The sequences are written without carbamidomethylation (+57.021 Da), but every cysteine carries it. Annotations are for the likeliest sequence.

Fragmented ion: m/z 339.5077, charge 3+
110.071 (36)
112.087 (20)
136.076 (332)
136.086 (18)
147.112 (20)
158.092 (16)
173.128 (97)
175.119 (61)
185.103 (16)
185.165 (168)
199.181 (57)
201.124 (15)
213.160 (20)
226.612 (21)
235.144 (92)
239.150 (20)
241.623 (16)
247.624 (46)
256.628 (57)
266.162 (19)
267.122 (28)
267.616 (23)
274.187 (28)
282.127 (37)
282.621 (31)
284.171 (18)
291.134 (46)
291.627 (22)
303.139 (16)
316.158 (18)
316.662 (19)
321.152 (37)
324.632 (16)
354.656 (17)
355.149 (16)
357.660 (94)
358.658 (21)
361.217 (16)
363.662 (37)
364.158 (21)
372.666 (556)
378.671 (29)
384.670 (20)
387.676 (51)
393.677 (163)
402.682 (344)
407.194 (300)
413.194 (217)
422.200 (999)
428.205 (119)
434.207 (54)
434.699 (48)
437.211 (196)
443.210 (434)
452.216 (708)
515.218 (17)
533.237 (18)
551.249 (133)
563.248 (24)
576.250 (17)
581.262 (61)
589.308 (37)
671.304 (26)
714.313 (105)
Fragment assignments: 175.119 (y1), 274.187 (y2), 361.217 (y3), 321.152 (y5++), 402.682 (y6++), 452.216 (y7++), 213.160 (b2), 158.092 (y1-NH3), 393.677 (y6-H2O++), 443.210 (y7-H2O++), 185.165 (a2), 112.087 (Imm-R-NH3), 136.076 (Imm-Y)
Peptide: LVYEISVR with a calcium ion in place of two protons (+37.947 Da) (unlocalised)
Est. probability: 90%
Precursor neutral mass: 1015.501 Da

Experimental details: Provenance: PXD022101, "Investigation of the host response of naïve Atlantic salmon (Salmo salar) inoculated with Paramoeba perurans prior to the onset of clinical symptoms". This sample is of Salmo salar origin. Experimental condition: material: blood serum. Peptides were generated by digestion with trypsin. Mass spectrometer: Q Exactive. Fragmentation method: HCD.